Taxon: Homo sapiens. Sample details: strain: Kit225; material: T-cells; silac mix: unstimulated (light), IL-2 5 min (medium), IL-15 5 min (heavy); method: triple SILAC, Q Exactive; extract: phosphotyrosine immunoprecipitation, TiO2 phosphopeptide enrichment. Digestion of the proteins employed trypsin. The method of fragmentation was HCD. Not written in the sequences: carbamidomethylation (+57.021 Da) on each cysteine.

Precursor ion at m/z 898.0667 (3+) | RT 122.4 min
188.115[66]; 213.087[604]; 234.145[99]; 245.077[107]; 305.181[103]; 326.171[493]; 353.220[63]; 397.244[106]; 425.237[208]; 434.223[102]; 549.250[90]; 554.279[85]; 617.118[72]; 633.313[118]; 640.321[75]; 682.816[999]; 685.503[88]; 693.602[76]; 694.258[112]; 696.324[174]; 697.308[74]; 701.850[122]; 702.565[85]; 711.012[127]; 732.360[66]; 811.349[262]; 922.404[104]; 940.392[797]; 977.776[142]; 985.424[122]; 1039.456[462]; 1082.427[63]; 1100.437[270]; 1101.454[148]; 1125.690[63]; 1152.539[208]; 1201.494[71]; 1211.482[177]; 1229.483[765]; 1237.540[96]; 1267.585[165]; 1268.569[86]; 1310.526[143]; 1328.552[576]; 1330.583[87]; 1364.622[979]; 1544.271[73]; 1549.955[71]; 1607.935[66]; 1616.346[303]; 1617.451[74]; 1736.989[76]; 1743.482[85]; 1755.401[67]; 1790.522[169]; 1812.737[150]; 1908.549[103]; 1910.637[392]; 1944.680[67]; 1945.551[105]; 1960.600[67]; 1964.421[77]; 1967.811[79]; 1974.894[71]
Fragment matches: 213.087 (internal-PD), 234.145 (y2), 245.077 (internal-ED), 305.181 (y3), 326.171 (internal-EVP), 353.220 (b4), 425.237 (internal-VPDL), 434.223 (y4), 549.250 (y5), 554.279 (internal-PDLVE), 640.321 (b7), 682.816 (y12++), 696.324 (y6), 732.360 (y13++), 811.349 (y7), 940.392 (y8), 985.424 (b10), 1039.456 (y9), 1082.427 (b11-H2O), 1100.437 (b11), 1152.539 (y10), 1201.494 (a12), 1211.482 (b12-H2O), 1229.483 (b12), 1267.585 (y11), 1310.526 (b13-H2O), 1328.552 (b13), 1364.622 (y12)
Interpretation: APLATGEDDDDEVPDLVEN[+0.9840]FDEASK, 99%
Calculated mass: 2691.1559 Da | Explained intensity: 68% | Protein: Transcription factor BTF3 (BTF3, P20290) | Organism: Homo sapiens | Measured neutral mass: 2691.178 Da